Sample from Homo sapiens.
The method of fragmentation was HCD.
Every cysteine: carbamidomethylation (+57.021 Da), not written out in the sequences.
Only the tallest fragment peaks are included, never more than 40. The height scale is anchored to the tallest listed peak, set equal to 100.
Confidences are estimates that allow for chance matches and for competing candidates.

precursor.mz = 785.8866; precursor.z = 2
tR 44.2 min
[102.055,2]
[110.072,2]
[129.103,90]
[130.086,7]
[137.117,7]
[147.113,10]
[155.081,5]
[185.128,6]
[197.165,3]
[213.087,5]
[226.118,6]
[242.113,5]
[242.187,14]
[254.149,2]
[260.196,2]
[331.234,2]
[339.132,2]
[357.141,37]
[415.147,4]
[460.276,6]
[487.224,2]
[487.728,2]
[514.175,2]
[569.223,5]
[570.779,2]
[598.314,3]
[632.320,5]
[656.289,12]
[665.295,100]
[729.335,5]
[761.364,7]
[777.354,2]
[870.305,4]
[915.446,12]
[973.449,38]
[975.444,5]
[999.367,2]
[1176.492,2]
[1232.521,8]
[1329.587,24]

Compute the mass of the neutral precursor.
The calculation (m/z − 1.00728) × 2 returns 1569.759 Da.

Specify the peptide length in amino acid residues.
Residues: 15.

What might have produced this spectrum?
LKPGSDPDEGDEALK - 0.99

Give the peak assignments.
102.06 [immonium E], 129.10 [y1-H2O+], 130.09 [y1-NH3+], 147.11 [y1+], 155.08 [internal PG], 185.13 [internal AL], 213.09 [internal DP], 242.11 [internal PGS], 242.19 [b2+], 260.20 [y2+], 331.23 [y3+], 357.14 [internal PGSD], 415.15 [internal SDPD], 460.28 [y4+], 487.22 [y9++], 487.73 [y9++ iso1], 514.18 [internal PDEGD], 569.22 [internal PGSDPD], 598.31 [b6+], 632.32 [y6+], 656.29 [b13++], 665.30 [y13++], 729.34 [y14++], 761.36 [y7+], 973.45 [y9+], 1232.52 [y12+], 1329.59 [y13+]